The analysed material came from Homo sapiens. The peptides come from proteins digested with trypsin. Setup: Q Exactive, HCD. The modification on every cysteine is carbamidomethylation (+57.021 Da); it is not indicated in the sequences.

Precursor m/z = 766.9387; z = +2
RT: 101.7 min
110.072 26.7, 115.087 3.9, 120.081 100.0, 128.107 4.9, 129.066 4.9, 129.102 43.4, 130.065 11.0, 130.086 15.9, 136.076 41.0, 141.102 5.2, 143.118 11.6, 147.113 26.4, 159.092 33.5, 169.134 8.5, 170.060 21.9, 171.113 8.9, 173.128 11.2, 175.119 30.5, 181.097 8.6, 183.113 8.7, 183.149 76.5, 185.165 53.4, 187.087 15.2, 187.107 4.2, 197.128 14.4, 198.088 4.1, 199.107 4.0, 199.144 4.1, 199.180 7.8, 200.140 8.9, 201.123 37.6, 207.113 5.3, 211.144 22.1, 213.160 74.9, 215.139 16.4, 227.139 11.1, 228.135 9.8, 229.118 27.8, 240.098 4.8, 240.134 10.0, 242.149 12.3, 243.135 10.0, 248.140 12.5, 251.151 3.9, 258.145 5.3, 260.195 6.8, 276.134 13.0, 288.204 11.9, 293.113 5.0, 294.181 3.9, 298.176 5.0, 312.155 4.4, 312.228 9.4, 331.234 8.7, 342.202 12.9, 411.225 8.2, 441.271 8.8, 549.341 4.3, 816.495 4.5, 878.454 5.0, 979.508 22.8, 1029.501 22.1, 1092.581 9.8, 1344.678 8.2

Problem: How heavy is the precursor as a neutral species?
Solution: Using (m/z − 1.00728) × 2, the mass is 1531.863 Da.

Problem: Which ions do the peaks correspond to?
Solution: 120.081 [immonium F]; 129.102 [y_1-H2O]; 130.086 [y_1-NH3]; 147.113 [y_1]; 185.165 [a_2]; 213.160 [b_2]; 260.195 [y_2]; 312.228 [b_3]; 331.234 [y_3]; 342.202 [LVE internal]; 441.271 [b_4]; 549.341 [y_5]; 878.454 [y_8]; 979.508 [y_9]

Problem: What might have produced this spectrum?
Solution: VLVEITDVDFAALK
Confidence: probable, 90%